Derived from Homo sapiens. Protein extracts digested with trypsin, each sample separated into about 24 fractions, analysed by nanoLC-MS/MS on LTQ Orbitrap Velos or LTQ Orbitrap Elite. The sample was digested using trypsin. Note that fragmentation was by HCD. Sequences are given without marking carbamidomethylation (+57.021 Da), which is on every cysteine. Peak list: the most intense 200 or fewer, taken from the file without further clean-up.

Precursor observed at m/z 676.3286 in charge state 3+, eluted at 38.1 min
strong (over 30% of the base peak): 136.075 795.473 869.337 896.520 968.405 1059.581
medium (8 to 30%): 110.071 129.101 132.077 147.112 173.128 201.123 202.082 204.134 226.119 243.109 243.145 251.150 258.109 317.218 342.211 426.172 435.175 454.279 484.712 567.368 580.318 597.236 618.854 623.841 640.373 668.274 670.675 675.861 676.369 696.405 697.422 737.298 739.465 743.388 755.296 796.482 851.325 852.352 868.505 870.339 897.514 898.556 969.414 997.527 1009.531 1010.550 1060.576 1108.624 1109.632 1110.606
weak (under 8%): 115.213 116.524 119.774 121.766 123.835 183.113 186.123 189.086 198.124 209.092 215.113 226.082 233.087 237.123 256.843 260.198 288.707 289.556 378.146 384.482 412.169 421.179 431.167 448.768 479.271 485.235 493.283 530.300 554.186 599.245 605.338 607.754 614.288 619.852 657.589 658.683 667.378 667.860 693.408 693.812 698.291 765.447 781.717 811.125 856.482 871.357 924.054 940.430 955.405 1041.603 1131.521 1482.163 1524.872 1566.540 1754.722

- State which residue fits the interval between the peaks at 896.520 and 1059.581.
  The residue mass of tyrosine (Y) is 163.063, which matches the gap of 163.061.

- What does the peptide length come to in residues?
  The peptide is 18 residues long.

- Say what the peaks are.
  110.07	imm. H
129.10	y1-H2O
136.08	imm. Y
147.11	y1
173.13	int TV-CO
183.11	int TV-H2O
186.12	y2-H2O
201.12	int TV
202.08	int NS
204.13	y2
251.15	int LH
317.22	y3
378.15	b7++
426.17	b8-H2O++
435.18	b8++
448.77	y8++
454.28	y4
484.71	b9++
530.30	y9++
567.37	y5
597.24	b5
607.75	b11-H2O++
668.27	b6
696.41	y6
737.30	b7-H2O
755.30	b7
795.47	y7
796.48	y7 isotope
851.33	b8-H2O
869.34	b8
870.34	b8 isotope
896.52	y8
968.41	b9
969.41	b9 isotope
1059.58	y9
1060.58	y9 isotope

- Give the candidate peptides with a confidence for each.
  [+42.0106]-ESHNSASNVYTVELHIGK
ID confidence: 0.90
Next best: -

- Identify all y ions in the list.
  y1, y2, y3, y4, y5, y6, y7, y8 and y9.

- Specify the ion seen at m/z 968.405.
  The m/z 968.405 peak is b9, meaning the first 9 residues (ESHNSASNV), charge 1+.

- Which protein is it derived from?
  Myosin-binding protein C, fast-type (MYBPC2, Q14324), residues 108 to 125.